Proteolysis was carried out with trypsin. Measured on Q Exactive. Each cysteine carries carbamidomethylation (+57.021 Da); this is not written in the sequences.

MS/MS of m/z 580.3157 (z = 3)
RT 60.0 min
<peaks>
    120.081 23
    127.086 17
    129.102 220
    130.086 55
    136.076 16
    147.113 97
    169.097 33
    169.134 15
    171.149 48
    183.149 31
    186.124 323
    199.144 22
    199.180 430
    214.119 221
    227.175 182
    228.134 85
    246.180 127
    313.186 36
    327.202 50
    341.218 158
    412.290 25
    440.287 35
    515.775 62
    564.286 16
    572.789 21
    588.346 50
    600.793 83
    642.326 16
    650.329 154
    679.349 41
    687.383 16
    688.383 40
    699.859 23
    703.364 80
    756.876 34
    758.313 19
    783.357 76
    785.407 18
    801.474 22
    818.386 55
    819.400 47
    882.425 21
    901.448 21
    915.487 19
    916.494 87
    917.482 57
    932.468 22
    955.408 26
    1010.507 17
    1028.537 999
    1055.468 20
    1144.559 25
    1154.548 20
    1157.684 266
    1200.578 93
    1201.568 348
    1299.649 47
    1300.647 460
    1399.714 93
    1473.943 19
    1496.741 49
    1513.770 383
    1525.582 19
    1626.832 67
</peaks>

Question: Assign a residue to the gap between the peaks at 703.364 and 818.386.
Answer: The peaks are 115.022 apart, matching aspartate (D) with residue mass 115.027.

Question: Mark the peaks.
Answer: [(129.102, "y1-18"), (130.086, "y1-17"), (147.113, "y1"), (171.149, "internal-VV-28"), (186.124, "internal-NV-28"), (199.144, "internal-VV"), (199.180, "a2"), (214.119, "internal-NV"), (227.175, "b2"), (228.134, "internal-LN"), (246.180, "y2"), (313.186, "internal-NVV"), (327.202, "internal-LNV"), (341.218, "b3"), (412.290, "a4"), (440.287, "b4"), (588.346, "y5"), (600.793, "y11^2+"), (650.329, "y12^2+"), (699.859, "y13^2+"), (703.364, "y6"), (756.876, "y14^2+"), (818.386, "y7"), (1010.507, "y9-18"), (1028.537, "y9"), (1200.578, "y11"), (1299.649, "y12")]

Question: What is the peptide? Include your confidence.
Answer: ILNVVGDPIDDRGEVK
Assignment confidence: confident

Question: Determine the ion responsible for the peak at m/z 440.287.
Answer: m/z 440.287 = b4; the first 4 residues (ILNV), charge 1+.

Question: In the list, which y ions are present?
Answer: y1, y2, y5, y6, y7, y9, y11, y12, y13 and y14.